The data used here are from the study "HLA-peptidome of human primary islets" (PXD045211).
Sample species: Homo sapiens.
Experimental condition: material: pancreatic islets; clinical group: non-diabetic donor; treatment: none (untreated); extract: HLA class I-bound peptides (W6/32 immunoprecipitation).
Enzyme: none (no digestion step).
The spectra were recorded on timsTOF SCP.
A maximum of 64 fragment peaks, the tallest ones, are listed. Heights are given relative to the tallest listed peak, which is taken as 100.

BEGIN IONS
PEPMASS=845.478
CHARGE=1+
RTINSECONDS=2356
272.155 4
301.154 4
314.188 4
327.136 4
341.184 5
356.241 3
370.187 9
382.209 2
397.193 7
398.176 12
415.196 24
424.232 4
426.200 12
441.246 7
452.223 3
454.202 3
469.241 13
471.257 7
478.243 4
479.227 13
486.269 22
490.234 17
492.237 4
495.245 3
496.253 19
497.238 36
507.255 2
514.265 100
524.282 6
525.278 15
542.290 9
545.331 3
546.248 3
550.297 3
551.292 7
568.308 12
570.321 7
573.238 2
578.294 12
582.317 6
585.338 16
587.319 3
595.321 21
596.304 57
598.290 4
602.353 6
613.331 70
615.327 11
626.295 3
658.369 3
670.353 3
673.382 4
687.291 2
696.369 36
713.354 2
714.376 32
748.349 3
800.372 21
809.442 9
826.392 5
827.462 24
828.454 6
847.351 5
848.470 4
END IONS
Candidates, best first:
1. ATAGNVVTL - 99%
Modifications: none; Formula: C36H64N10O13; Matched intensity: 61%; Backbone bonds with an ion: 7 of 8; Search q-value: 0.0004; From protein: Syntenin-2 (SDCBP2, Q9H190); Precursor neutral mass: 844.471 Da
Peak annotations: y5 (545.331), y6 (602.353), y7 (673.382), b4 (301.154), b5 (415.196), b6 (514.265), b7 (613.331), b8 (714.376), b6-18 (496.253), b6-17 (497.238), b7-18 (595.321), b7-17 (596.304), b8-18 (696.369), a6 (486.269), a7 (585.338), precursor-18 (827.462), precursor-17 (828.454)